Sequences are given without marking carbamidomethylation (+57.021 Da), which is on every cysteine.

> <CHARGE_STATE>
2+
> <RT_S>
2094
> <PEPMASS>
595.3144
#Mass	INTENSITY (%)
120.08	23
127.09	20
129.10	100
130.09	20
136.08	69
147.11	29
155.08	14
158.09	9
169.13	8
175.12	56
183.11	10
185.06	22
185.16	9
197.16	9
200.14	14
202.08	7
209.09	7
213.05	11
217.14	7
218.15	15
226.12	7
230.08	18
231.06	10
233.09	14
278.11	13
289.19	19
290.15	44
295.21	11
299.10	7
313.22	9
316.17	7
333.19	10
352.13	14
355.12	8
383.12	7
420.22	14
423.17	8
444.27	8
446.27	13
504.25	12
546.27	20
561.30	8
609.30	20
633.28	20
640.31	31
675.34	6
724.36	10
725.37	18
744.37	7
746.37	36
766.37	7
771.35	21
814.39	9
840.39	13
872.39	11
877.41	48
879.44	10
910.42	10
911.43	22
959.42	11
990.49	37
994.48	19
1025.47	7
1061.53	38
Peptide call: KAIMIEVDDR (99%)
Mods: none
Precursor mass error: -2.5 ppm
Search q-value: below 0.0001
Protein match: Piwi-like protein 1 (Piwil1, Q9JMB7)
Taxon: Mus musculus
Observed mass: 1188.614 Da
Interpreted peaks:
- y(1), 175.12
- y(7), 877.41
- y(2), 290.15
- y(9), 1061.53
- y(8), 990.49
- y(6), 746.37
- y(5), 633.28
- b(2), 200.14
- b(3)-H2O, 295.21
- b(2)-NH3, 183.11
- b(3), 313.22
- y(1)-NH3, 158.09
- b(4), 444.27
- int AIM, 316.17
Likely co-fragmented peptide: YNADYDLSAR [z=2] - b(2) 278.11, y(3) 333.19, y(4) 446.27, y(5) 561.30, y(6) 724.36, y(8) 910.42

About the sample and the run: organism=Mus musculus. Digestion: trypsin. Mass spectrometer: Q Exactive HF. Fragmentation method: HCD.